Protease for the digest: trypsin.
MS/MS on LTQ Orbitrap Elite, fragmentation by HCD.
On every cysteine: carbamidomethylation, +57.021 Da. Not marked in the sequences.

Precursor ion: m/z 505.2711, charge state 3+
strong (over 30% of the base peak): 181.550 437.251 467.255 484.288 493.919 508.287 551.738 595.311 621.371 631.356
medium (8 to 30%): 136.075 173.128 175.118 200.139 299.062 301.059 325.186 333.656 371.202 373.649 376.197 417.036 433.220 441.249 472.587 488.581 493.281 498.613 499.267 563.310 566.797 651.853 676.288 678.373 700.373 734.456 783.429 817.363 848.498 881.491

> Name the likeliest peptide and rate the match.
NPLGM[Oxidation]HNLLAYVR
Certainty: high
Close rivals: none

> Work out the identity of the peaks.
136.075 → Y immonium
175.118 → y1
325.186 → b3
333.656 → b6(2+)
437.251 → y3
467.255 → y12(3+)
493.281 → y8(2+)
499.267 → parent-H2O(3+)
508.287 → y4
563.310 → y10-CH4SO(2+)
566.797 → y9(2+)
595.311 → y10(2+)
621.371 → y5
651.853 → y11(2+)
700.373 → y12(2+)
734.456 → y6
848.498 → y7